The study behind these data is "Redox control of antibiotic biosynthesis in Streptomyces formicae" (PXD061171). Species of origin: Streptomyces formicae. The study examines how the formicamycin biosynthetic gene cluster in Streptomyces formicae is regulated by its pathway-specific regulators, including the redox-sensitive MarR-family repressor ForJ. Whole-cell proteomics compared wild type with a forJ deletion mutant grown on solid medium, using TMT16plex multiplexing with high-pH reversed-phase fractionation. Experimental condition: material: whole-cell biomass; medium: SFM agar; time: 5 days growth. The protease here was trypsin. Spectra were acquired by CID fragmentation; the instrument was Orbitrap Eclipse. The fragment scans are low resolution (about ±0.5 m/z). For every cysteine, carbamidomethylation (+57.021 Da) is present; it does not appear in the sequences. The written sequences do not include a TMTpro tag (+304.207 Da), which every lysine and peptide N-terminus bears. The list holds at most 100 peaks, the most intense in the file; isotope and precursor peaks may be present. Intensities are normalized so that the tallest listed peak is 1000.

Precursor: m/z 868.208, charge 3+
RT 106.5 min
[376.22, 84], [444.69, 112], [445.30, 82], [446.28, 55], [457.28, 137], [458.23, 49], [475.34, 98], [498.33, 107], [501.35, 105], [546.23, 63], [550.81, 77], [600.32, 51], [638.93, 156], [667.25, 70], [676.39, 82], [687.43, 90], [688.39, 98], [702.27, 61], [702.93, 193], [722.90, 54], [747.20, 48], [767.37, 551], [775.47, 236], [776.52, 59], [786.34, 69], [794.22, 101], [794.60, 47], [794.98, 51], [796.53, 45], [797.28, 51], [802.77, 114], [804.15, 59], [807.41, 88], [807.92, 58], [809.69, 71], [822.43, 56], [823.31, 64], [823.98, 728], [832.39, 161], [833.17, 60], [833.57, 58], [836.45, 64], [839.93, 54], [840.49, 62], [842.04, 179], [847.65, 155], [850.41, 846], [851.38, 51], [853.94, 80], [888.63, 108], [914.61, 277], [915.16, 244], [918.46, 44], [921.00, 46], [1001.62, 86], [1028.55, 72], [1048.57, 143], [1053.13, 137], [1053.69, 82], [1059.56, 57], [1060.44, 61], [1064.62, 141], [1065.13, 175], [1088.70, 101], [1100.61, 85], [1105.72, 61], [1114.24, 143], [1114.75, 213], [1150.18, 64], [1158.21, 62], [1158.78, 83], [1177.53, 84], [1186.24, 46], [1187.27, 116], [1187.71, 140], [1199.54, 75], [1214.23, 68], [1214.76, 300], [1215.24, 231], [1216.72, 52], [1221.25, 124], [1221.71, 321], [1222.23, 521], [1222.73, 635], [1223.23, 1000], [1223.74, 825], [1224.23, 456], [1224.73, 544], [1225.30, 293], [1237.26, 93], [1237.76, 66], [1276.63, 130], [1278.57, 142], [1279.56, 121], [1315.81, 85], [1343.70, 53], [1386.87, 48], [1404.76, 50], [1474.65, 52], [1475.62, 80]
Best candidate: AVGQDLLVVAGGIGLAPLRPLIR (prob. 0.99)
Molecular formula: C113[13C]7H209N31[15N]2O30
Calculated mass: 2601.6019 Da
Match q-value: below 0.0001
Protein match: 2-polyprenylphenol hydroxylase-related flavodoxin oxidoreductase (KY5_7223, A0A291QKM0)
Position in protein: 102-124
Measured neutral mass: 2601.602 Da
Order not fixed by the main ion series: G3-D5, A10-I13, L15-P17, L18-R19, P20-L21
Peak annotations:
| m/z | ion |
|---|---|
| 376.22 | b1 |
| 457.28 | b2-H2O |
| 458.23 | b2-H2O 13C |
| 475.34 | b2 |
| 498.33 | y4 |
| 702.93 | y14 2+ |
| 767.37 | y6 |
| 775.47 | b5 |
| 776.52 | b5 13C |
| 914.61 | y18 2+ |
| 1001.62 | b7 |
| 1048.57 | y9 |
| 1053.13 | b19 2+ |
| 1065.13 | y21 2+ |
| 1100.61 | b8 |
| 1105.72 | y10 |
| 1114.24 | y22 2+ |
| 1158.21 | b21 2+ |
| 1199.54 | b9 |
| 1214.76 | b22 2+ |